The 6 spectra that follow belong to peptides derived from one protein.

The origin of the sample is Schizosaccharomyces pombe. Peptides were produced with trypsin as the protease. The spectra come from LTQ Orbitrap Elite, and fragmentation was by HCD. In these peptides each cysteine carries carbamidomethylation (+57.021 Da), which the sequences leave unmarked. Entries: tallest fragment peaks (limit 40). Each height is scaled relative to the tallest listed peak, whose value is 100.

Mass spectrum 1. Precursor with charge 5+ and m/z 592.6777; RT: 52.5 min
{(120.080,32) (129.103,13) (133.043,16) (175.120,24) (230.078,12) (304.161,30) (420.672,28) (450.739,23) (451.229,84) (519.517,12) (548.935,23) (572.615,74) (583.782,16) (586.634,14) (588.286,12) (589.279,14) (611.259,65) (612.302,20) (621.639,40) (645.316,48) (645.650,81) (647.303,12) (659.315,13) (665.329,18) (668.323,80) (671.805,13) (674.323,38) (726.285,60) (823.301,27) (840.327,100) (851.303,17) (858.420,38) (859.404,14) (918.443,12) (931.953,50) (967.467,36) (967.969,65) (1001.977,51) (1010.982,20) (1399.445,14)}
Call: VAHVEHLNPYFHAEAFASVNDCFER
Estimated probability: 0.99
Identified fragments: 175.12 y1 | 304.16 y2 | 451.23 y3 | 611.26 y4 | 726.29 y5 | 840.33 y6 | 420.67 y6^2+ | 450.74 b8^2+ | 548.94 b14^3+ | 858.42 b15^2+ | 572.62 b15^3+ | 931.95 b16^2+ | 621.64 b16^3+ | 967.47 b17^2+ | 645.32 b17^3+ | 1010.98 b18^2+ | 674.32 b18^3+ | 823.30 y6-NH3 | 1001.98 b18-H2O^2+ | 589.28 prec-NH3^5+ | 230.08 ND internal | 120.08 Imm-F | 133.04 Imm-C(cam) | 645.65 b17^3+ iso1 | 967.97 b17^2+ iso1

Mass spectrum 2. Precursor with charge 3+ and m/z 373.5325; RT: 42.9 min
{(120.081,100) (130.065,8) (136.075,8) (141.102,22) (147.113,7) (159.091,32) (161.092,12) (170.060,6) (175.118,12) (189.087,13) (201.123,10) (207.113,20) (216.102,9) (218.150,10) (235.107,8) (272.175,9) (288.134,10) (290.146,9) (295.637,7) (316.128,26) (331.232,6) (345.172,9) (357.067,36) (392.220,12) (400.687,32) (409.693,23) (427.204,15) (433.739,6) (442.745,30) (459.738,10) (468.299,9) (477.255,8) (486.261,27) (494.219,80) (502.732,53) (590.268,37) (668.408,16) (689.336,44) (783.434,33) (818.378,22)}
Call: FSTDSLHIAK
Estimated probability: 0.99
Identified fragments: 147.11 y1 | 218.15 y2 | 331.23 y3 | 668.41 y6 | 783.43 y7 | 392.22 y7^2+ | 442.75 y8^2+ | 486.26 y9^2+ | 235.11 b2 | 201.12 y2-NH3 | 433.74 y8-H2O^2+ | 477.26 y9-H2O^2+ | 207.11 a2 | 120.08 Imm-F

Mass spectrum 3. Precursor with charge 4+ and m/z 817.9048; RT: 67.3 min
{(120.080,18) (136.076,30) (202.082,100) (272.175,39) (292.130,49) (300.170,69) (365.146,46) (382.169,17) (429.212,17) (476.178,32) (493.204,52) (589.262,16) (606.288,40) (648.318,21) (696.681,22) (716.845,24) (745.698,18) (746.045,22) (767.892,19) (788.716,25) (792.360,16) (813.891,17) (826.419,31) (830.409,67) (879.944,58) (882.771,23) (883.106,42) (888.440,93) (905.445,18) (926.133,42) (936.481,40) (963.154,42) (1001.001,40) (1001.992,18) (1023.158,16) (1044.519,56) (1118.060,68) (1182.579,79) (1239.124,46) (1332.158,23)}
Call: SNYQIWLEFSELVVQHPDHTQNIDVEK
Estimated probability: 0.99
Identified fragments: 648.32 y11^2+ | 716.85 y12^2+ | 830.41 y14^2+ | 879.94 y15^2+ | 936.48 y16^2+ | 1001.00 y17^2+ | 1044.52 y18^2+ | 696.68 y18^3+ | 1118.06 y19^2+ | 745.70 y19^3+ | 1182.58 y20^2+ | 788.72 y20^3+ | 1239.12 y21^2+ | 826.42 y21^3+ | 1332.16 y22^2+ | 888.44 y22^3+ | 926.13 y23^3+ | 1023.16 y25^3+ | 202.08 b2 | 365.15 b3 | 493.20 b4 | 606.29 b5 | 792.36 b6 | 905.45 b7 | 476.18 b4-NH3 | 589.26 b5-NH3 | 272.18 IW-CO internal | 292.13 YQ internal | 300.17 IW internal | 429.21 WLE internal | 120.08 Imm-F | 136.08 Imm-Y

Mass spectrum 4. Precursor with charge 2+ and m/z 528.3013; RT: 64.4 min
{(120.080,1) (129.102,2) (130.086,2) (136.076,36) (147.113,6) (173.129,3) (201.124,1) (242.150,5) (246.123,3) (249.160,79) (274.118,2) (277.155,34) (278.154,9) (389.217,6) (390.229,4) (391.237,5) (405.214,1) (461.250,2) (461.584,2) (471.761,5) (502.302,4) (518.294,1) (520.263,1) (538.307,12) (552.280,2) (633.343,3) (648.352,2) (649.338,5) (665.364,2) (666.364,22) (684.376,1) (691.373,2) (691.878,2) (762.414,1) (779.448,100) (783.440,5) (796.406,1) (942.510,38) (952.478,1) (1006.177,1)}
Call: LYLQFLMK
Estimated probability: 0.99
Identified fragments: 147.11 y1 | 278.15 y2 | 391.24 y3 | 538.31 y4 | 666.36 y5 | 779.45 y6 | 390.23 y6^2+ | 942.51 y7 | 471.76 y7^2+ | 277.16 b2 | 518.29 b4 | 665.36 b5 | 129.10 y1-H2O | 130.09 y1-NH3 | 649.34 y5-NH3 | 762.41 y6-NH3 | 249.16 a2 | 242.15 LQ internal | 389.22 LQF internal | 405.21 YLQ internal | 502.30 LQFL internal | 552.28 YLQF internal | 120.08 Imm-F | 136.08 Imm-Y

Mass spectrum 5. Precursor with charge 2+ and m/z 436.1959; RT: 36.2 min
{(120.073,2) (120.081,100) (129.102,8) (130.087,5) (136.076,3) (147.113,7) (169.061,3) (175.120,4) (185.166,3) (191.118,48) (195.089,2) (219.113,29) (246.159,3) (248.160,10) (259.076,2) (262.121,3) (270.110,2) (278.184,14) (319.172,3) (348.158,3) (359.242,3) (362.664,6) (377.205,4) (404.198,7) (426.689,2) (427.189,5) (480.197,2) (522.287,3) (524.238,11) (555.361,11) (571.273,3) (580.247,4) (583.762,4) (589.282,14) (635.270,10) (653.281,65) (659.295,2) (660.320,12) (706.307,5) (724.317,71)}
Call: FAEM[+15.9949]ETK
Estimated probability: 0.99
Identified fragments: 147.11 y1 | 248.16 y2 | 377.21 y3 | 524.24 y4 | 653.28 y5 | 724.32 y6 | 362.66 y6^2+ | 219.11 b2 | 348.16 b3 | 129.10 y1-H2O | 130.09 y1-NH3 | 589.28 y5-CH4SO | 635.27 y5-H2O | 660.32 y6-CH4SO | 706.31 y6-H2O | 191.12 a2 | 404.20 prec-CH4SO^2+ | 427.19 prec-H2O^2+ | 120.08 Imm-F

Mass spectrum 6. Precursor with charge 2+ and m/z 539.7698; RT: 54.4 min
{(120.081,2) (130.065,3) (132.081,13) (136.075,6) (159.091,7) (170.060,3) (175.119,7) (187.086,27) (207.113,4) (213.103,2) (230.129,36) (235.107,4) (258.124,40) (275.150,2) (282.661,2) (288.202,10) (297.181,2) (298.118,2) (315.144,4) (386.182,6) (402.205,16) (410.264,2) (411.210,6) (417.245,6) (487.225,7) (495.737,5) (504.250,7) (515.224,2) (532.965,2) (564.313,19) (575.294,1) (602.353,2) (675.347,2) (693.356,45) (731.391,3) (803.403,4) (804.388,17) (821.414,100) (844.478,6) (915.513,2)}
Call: AWQEFEIR
Estimated probability: 0.99
Identified fragments: 175.12 y1 | 288.20 y2 | 417.25 y3 | 564.31 y4 | 282.66 y4^2+ | 693.36 y5 | 821.41 y6 | 411.21 y6^2+ | 504.25 y7^2+ | 258.12 b2 | 386.18 b3 | 515.22 b4 | 675.35 y5-H2O | 803.40 y6-H2O | 804.39 y6-NH3 | 402.21 y6-H2O^2+ | 495.74 y7-NH3^2+ | 230.13 a2 | 315.14 WQ internal | 120.08 Imm-F | 159.09 Imm-W
Likely also present: YALELDNLK [z=2] - 235.11 b2 | 602.35 y5 | 731.39 y6 | 844.48 y7 | 915.51 y8

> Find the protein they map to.
Pre-mRNA-splicing factor cwf3 (cwf3, Q9P7R9).

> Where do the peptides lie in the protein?
VAHVEHLNPYFHAEAFASVNDCFER (76-100), LYLQFLMK (114-121), SNYQIWLEFSELVVQHPDHTQNIDVEK (214-240), FAEMETK (667-673), AWQEFEIR (702-709), FSTDSLHIAK (731-740).

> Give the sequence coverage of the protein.
The coverage comes to 85 of 790 residues, or 11%.